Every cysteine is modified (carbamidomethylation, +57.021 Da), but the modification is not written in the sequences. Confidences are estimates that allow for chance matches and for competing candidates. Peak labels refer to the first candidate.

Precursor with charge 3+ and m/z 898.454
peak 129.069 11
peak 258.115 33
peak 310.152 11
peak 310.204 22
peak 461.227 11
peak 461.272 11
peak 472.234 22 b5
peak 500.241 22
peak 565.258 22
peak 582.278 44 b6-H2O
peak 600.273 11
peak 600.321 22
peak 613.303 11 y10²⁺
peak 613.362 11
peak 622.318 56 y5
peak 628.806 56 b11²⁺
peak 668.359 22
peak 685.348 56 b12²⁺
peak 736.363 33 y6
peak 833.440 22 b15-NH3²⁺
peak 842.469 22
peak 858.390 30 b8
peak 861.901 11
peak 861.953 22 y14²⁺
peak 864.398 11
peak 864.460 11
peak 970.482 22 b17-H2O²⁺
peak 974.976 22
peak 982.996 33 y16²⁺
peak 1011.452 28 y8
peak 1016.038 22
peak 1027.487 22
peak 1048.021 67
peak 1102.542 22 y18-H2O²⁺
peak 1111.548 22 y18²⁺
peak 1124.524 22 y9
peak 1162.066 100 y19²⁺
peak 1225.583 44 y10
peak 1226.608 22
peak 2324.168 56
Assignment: AGELTQEELERIVTIM[+15.9949]QNPTNYK (prob. 99%)
PTMs: oxidation on M16; Elemental formula: C115H189N31O41S; Explained intensity: 58%; Bonds covered: 12 of 22; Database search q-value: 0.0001; Stretches of unproven order: A1-L4, Q6-E7, E10-R11, M16-Q17, P19-K23

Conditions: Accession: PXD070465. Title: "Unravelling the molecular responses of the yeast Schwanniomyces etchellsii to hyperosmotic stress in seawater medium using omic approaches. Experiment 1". The digest was prepared with trypsin. The instrument in this experiment was TripleTOF 6600+.